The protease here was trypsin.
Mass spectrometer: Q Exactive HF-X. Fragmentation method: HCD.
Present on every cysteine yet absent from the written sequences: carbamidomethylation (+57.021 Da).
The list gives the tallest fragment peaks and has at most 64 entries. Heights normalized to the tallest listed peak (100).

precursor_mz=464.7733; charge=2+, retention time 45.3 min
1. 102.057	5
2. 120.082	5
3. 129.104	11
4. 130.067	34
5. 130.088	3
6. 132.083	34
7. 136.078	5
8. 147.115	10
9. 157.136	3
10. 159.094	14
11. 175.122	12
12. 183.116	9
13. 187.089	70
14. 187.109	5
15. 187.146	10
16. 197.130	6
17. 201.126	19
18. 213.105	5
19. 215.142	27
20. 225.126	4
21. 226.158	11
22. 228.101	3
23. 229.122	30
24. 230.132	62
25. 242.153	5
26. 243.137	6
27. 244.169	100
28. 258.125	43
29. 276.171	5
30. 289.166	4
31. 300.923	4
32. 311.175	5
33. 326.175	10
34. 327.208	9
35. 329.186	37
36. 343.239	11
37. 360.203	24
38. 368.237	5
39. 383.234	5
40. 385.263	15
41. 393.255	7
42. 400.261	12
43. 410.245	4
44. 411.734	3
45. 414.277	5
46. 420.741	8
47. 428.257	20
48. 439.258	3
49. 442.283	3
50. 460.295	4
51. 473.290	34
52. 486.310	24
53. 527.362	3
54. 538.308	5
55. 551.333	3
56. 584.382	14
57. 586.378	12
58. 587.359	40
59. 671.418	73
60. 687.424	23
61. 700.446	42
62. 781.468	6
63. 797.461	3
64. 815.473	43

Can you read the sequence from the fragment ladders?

The precursor appears at m/z 464.7733 with charge 2+; its neutral mass is 927.532 Da.

The y-ion series, read from the C-terminus, with a start of 19.018 (water plus a proton):
y1 147.115: +128.097 = K
y2 244.169: +97.054 = P
y3 343.239: +99.070 = V
y4 414.277: +71.038 = A
y5 527.362: +113.085 = L/I
y6 584.382: +57.020 = G
y7 671.418: +87.036 = S
Delta mass, final y ion to intact peptide (MH+): 257.12 = a gap consistent with A + W, or E + K

Putting the steps together: [257.12 Da]SGLAVPK. This is not a full sequence. Read L as L or I.

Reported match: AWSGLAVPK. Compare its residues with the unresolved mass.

257.12 = AW (calculated 257.116)
Its calculated mass is 927.518 Da, and the precursor gives 927.532.

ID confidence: 0.99
Matched peaks: 129.104 (y1-H2O); 130.088 (y1-NH3); 147.115 (y1); 159.094 (imm(W)); 226.158 (y2-H2O); 230.132 (a2); 242.153 (int GLA); 244.169 (y2); 258.125 (b2); 327.208 (y7-H2O++); 329.186 (int SGLA); 343.239 (y3); 414.277 (y4); 420.741 (y8-NH3++); 527.362 (y5); 584.382 (y6); 671.418 (y7)